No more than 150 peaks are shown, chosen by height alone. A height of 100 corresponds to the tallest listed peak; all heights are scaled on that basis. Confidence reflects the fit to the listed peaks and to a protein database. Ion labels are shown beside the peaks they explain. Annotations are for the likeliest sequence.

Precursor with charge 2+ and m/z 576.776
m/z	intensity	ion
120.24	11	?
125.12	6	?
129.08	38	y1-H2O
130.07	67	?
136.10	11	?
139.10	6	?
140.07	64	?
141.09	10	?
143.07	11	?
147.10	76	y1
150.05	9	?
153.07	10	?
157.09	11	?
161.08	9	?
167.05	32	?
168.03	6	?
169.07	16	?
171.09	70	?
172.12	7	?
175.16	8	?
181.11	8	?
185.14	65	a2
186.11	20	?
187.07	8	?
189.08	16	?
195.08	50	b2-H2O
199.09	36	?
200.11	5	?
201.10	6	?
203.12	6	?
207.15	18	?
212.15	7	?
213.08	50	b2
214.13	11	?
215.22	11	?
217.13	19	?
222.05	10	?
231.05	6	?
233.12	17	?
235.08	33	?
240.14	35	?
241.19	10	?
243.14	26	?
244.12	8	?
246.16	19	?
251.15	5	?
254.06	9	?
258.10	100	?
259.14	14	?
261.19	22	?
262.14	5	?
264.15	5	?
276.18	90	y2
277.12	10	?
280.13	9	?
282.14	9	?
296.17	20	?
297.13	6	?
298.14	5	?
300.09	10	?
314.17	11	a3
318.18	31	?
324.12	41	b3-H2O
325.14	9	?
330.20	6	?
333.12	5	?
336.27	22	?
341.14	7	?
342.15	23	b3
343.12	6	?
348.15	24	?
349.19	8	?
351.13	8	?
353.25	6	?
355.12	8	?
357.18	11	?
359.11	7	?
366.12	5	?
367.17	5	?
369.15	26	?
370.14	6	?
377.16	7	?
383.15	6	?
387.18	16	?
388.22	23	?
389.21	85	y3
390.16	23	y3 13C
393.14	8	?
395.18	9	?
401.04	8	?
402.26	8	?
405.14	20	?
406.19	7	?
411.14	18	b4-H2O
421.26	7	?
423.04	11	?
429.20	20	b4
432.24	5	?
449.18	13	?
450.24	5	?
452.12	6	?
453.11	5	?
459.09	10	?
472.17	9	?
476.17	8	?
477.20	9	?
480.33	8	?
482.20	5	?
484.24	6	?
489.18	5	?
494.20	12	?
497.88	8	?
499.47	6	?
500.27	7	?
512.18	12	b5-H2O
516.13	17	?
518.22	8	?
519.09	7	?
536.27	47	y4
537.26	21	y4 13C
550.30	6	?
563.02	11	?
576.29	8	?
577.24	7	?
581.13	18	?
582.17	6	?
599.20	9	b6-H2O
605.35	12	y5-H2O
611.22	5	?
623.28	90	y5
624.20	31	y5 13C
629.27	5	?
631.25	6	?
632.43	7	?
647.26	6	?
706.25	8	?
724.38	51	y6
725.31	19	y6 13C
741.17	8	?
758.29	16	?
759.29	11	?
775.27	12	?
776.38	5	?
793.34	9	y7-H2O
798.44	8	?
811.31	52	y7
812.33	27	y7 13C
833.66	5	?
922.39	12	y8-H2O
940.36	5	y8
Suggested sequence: (-nh3)-QTESTSFLEK, 99%
Chemical formula: C50H77N11O20; Calculated monoisotopic mass: 1151.5346 Da; Backbone bonds with an ion: 8 of 9; Taxon: Rattus norvegicus; Precursor neutral mass: 1151.537 Da

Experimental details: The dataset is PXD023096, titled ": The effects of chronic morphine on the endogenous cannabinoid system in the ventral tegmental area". The biological material was derived from Rattus norvegicus. Recorded for this sample: strain: Sprague Dawley; material: ventral tegmental area tissue; extract: RIPA lysate, SDS-PAGE in-gel trypsin digest. Measured on Orbitrap Fusion Lumos. Fragments were measured at unit resolution, so match them within 0.5 m/z.